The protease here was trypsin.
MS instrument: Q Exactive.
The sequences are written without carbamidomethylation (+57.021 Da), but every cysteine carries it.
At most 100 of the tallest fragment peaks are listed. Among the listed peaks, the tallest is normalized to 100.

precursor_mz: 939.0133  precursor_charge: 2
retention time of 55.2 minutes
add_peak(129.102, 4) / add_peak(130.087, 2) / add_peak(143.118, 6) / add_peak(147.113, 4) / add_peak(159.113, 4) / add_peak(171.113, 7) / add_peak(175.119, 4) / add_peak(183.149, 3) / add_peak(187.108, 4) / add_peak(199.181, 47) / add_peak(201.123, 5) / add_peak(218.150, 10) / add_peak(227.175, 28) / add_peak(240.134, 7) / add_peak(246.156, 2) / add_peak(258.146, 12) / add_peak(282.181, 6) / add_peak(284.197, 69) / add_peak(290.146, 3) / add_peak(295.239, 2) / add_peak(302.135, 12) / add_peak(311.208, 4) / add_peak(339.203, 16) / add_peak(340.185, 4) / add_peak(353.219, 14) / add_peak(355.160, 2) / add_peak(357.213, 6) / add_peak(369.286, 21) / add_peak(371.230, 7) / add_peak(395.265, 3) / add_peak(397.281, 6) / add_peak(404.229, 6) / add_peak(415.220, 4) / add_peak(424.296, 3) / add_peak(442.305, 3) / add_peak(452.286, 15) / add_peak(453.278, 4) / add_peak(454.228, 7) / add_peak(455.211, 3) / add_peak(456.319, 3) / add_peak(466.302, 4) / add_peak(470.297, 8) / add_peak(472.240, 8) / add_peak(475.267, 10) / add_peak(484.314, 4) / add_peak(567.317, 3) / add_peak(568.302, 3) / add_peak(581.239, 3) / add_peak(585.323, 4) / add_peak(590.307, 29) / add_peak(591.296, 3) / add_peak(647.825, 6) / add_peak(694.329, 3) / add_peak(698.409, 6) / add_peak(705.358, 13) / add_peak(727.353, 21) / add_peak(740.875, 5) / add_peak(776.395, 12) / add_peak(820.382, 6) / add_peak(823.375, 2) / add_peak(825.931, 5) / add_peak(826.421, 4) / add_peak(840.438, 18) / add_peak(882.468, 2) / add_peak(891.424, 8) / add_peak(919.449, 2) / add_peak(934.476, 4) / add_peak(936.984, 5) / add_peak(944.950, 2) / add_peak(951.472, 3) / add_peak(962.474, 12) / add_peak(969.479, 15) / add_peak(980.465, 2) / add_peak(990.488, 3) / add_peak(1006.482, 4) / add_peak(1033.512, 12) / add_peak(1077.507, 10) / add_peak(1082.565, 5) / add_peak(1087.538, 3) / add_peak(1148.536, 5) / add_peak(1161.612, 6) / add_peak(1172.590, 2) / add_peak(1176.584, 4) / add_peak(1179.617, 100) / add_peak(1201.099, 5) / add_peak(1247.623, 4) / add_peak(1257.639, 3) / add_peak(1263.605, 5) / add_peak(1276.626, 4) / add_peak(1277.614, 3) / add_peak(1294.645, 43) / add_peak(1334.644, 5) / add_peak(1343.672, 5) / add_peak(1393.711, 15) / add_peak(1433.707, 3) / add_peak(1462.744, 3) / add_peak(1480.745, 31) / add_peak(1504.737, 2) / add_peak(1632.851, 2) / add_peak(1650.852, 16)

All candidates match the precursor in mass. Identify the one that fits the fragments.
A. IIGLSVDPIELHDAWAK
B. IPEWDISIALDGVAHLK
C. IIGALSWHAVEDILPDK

Candidate A: IIGLSVDPIELHDAWAK.

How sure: 0.99
Annotation: y1 at 147.113, y2 at 218.150, y3 at 404.229, y4 at 475.267, y6 at 727.353, y7 at 840.438, y8 at 969.479, y9 at 1082.565, y10 at 1179.617, y10^2+ at 590.307, y11 at 1294.645, y11^2+ at 647.825, y12 at 1393.711, y13 at 1480.745, y13^2+ at 740.875, y15 at 1650.852, y15^2+ at 825.931, y16^2+ at 882.468, b2 at 227.175, b3 at 284.197, b4 at 397.281, b5 at 484.314, b7 at 698.409, y1-18 at 129.102, y1-17 at 130.087, y2-17 at 201.123, y8-18 at 951.472, y10-18 at 1161.612, y11-18 at 1276.626, y11-17 at 1277.614, y13-18 at 1462.744, y15-18 at 1632.851, b5-18 at 466.302, a2 at 199.181, a4 at 369.286, a5 at 456.319, internal IG-28 at 143.118, internal SV-28 at 159.113, internal IG at 171.113, internal SV at 187.108, internal GLS-18 at 240.134, internal GLS at 258.146, internal SVD at 302.135, internal PIE at 340.185, internal GLSV at 357.213, internal IGLS at 371.230, internal LSVD at 415.220, internal DPIE at 455.211, internal PIELHD at 705.358